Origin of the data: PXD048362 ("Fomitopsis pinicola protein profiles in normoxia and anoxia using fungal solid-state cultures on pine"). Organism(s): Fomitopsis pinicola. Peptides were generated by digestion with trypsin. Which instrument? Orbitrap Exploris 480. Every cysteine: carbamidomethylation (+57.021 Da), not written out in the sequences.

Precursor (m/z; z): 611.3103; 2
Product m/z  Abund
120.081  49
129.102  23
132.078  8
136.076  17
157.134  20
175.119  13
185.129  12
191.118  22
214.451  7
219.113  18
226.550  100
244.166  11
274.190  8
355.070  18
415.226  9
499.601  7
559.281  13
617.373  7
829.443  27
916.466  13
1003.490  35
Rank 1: FASSPDVETLR
Probability: 0.99
Modifications: none
Molecular formula: C53H84N14O19
Calculated mass: 1220.6037 Da
Mass error: +1.9 ppm
Explained intensity: 44%
Protein match: Nucleoporin Nup186/Nup192/Nup205 (FOMPIDRAFT_1019944, S8EYE5)
Residues the ladder does not order: F1-A2, P5-D6, V7-L10
Annotation: 175.119 is y1; 617.373 is y5; 829.443 is y7; 415.226 is y7 2+; 916.466 is y8; 1003.490 is y9; 219.113 is b2; 191.118 is a2; 120.081 is imm(F)